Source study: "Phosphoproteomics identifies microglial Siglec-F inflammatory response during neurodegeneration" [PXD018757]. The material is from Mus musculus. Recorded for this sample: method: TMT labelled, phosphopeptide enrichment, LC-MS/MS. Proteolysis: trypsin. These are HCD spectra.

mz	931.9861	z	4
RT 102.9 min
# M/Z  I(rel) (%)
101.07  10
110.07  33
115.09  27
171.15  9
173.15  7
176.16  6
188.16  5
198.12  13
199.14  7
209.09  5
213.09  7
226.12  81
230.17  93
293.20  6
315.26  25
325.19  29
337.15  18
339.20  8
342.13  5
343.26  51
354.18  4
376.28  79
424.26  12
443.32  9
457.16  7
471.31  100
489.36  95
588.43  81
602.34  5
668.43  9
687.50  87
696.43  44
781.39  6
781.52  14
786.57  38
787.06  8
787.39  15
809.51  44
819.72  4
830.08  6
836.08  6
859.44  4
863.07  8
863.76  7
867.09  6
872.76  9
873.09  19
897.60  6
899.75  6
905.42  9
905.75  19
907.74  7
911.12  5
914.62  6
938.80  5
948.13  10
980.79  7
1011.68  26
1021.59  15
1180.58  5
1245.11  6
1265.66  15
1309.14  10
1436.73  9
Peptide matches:
* [+229.1629]-IQPQLPDEDGNHS[+79.9663]DK[+229.1629]EDEQPQVVVLK[+229.1629] - firm
Formula: C150[13C]12H262N38[15N]3O56P
Calculated mass: 3723.8965 Da
Error: +5.0 ppm
Order not fixed by the main ion series: P3-Q4, P6-D7, E8-D9, G10-N11, S13-D17, E18-Q19
Peaks accounted for: y1 +K[+229.1629] at 376.28; y2 +L at 489.36; y3 +V at 588.43; y4 +V at 687.50; y5 +V at 786.57; y6 +Q at 914.62; y7 +P at 1011.68; b1 +[+229.1629]-I at 343.26; b2 +Q at 471.31; b4 +PQ at 696.43; b5 +L at 809.51; b7 +PD at 1021.59; b9 +ED at 1265.66; b11 +GN at 1436.73; b12++ +H at 787.39; b17+++ at 819.72; b19+++ +EQ at 905.42; y6-NH3 at 897.60; a1 at 315.26; a2 at 443.32; a4 at 668.43; a5 at 781.52; int(VV-CO) at 171.15; int(QP-CO) at 198.12; int(VV) at 199.14; int(PD) at 213.09; int(QP) at 226.12; int(PQV) at 325.19; int(PQL) at 339.20; int(PDE) at 342.13; int(QPQ) at 354.18; int(PQVV) at 424.26; int(PDED) at 457.16; int(DK[+229.1629]E) at 602.34; immonium Q at 101.07; immonium H at 110.07; whole tag at 230.17; b19+++ iso1 at 905.75